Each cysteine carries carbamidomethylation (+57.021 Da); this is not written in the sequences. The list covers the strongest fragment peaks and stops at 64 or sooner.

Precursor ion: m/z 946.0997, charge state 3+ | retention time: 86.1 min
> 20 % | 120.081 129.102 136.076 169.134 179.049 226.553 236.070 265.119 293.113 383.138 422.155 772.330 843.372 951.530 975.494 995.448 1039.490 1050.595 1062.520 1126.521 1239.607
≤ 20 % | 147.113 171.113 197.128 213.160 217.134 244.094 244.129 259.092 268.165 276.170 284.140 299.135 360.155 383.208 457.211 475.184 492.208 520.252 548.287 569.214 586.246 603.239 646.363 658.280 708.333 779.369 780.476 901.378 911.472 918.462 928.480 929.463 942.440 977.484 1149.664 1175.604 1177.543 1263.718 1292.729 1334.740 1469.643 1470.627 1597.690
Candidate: YEEFKPSNPFDDQLSPVAWEM[Oxidation]YK
Probability correct: 50%
Could also be: YEEFKPSNPFDDQISPVAWEM[Oxidation]YK, 50%
The sequence fits with Ile and with Leu.
What each peak is for the first candidate:
* 129.102 = y1-H2O
* 1039.490 = y8
* 136.076 = Y immonium
* 843.372 = y6
* 975.494 = y8-CH4SO
* 1126.521 = y9
* 293.113 = b2
* 1062.520 = y9-CH4SO
* 265.119 = a2
* 995.448 = b8
* 422.155 = b3
* 772.330 = y5
* 120.081 = F immonium
* 169.134 = int. PV-CO
* 1239.607 = y10
* 197.128 = int. PV
* 586.246 = y4
* 779.369 = y6-CH4SO
* 520.252 = y8^2+
* 299.135 = int. PSN
* 942.440 = y7
* 708.333 = y5-CH4SO
* 475.184 = int. PFDD
* 603.239 = int. PFDDQ
* 276.170 = int. FK
* 457.211 = y3
* 268.165 = int. PVA
* 259.092 = int. EE
* 244.094 = int. DQ
* 1175.604 = y10-CH4SO
* 360.155 = int. PFD
* 147.113 = y1
* 658.280 = int. PSNPFD
* 1597.690 = b13
Further peaks fit a co-eluting peptide: GLEDGSANVVTSIVVNYR (2+, m/z 946.99): b2 171.113, y8 951.530, y9 1050.595, y10 1149.664, y12 1334.740

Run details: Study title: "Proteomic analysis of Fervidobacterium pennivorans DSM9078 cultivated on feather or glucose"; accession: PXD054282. organism=Fervidobacterium pennivorans DSM 9078. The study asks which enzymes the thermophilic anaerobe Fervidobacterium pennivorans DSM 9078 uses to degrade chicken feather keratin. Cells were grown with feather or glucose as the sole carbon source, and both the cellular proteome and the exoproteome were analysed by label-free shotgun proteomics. The proteins had been digested by trypsin. The measurements were made on Orbitrap Exploris 480.